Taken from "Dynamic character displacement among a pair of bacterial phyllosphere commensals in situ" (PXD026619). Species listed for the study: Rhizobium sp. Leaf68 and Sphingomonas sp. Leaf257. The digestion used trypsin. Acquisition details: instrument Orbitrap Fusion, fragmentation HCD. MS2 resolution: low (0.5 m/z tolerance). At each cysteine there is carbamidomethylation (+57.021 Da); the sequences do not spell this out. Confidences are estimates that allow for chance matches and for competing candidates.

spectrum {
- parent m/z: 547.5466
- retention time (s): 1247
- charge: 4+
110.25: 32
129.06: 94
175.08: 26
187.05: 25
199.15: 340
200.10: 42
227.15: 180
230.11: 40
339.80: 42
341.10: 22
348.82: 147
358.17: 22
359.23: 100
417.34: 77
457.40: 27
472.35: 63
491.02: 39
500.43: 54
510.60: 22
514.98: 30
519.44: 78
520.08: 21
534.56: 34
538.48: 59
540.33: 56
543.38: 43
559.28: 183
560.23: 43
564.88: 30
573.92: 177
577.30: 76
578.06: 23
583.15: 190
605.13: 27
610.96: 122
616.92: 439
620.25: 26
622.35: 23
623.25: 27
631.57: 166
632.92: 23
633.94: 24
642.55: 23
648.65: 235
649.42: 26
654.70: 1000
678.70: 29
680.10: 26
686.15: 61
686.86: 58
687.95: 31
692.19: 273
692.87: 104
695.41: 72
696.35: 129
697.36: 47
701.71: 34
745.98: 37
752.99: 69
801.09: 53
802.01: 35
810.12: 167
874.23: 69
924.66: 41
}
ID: ILLTKNDKDAGGQHHSIPSR
Probability: 99%
Backbone bonds with an ion: 14 of 19 | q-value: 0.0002 | Measured neutral mass: 2186.157 Da
Peak labels: 654.70 -> y18+++ | 616.92 -> y17+++ | 199.15 -> a2 | 692.19 -> y19+++ | 648.65 -> y18-H2O+++ or y18-NH3+++ | 583.15 -> y16+++ | 559.28 -> y5 | 227.15 -> b2 | 573.92 -> y11++ | 810.12 -> y15++ | 631.57 -> y12++ | 348.82 -> y6++ | 696.35 -> y6 | 359.23 -> y3 | 695.41 -> y13++ | 752.99 -> y14++ | 472.35 -> y4 | 697.36 -> y6 M+1 | 560.23 -> y5 M+1 | 175.08 -> y1